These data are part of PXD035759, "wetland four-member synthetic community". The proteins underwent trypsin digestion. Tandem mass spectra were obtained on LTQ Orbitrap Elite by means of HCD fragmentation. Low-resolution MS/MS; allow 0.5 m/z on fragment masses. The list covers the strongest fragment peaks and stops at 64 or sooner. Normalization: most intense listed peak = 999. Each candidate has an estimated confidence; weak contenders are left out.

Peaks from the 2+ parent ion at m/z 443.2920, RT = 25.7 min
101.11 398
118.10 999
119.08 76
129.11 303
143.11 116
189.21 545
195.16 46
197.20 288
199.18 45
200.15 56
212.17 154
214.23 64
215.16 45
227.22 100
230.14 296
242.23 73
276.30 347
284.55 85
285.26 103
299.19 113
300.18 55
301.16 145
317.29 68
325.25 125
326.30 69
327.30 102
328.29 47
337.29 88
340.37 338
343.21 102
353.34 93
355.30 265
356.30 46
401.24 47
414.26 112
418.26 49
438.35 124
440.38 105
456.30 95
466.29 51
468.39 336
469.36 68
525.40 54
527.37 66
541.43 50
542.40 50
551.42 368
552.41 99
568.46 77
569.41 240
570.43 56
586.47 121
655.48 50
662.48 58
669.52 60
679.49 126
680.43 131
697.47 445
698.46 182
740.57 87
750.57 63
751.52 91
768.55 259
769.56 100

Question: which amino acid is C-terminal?
Valine, i.e. V.

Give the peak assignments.
118.10: y(1), 189.21: y(2), 317.29: y(3), 418.26: y(4), 242.23: b(2), 355.30: b(3), 468.39: b(4), 569.41: b(5), 285.26: b(5)++, 697.47: b(6), 768.55: b(7), 299.19: y(3)-H2O, 401.24: y(4)-NH3, 337.29: b(3)-H2O, 551.42: b(5)-H2O, 679.49: b(6)-H2O, 680.43: b(6)-NH3, 750.57: b(7)-H2O, 751.52: b(7)-NH3, 101.11: a(1), 214.23: a(2), 327.30: a(3), 440.38: a(4), 541.43: a(5), 669.52: a(6), 740.57: a(7) or y(7)-NH3, 356.30: b(3) M+1, 469.36: b(4) M+1, 570.43: b(5) M+1, 698.46: b(6) M+1, 769.56: b(7) M+1

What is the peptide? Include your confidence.
KIILTQAV
Confidence in the match: 0.99